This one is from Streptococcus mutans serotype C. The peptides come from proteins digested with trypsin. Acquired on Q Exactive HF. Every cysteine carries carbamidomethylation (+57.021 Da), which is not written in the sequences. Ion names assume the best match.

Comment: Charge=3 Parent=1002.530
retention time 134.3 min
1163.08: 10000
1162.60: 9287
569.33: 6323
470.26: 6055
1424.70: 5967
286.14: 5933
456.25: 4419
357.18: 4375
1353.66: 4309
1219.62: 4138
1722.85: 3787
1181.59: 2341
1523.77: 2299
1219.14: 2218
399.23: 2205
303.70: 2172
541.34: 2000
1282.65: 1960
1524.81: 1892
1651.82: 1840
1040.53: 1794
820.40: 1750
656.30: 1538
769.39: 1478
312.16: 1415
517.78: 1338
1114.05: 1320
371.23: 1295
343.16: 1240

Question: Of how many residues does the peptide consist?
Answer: The peptide is 29 residues long.

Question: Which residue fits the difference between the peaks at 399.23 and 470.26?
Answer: Gap of 71.03 observed, consistent with residue mass 71.04 for alanine (A).

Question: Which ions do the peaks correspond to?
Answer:
m/z 769.39: y6
m/z 1181.59: y10
m/z 1282.65: y11
m/z 1353.66: y12
m/z 1424.70: y13
m/z 1523.77: y14
m/z 1651.82: y15
m/z 1040.53: y20++
m/z 1114.05: y21++
m/z 1162.60: y22++
m/z 1219.14: y23++
m/z 286.14: b3
m/z 399.23: b4
m/z 470.26: b5
m/z 569.33: b6
m/z 371.23: a4

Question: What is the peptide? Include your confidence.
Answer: GDIIAVLPFGNSVAQVAATGQNIKDMFTK (prob. 99%)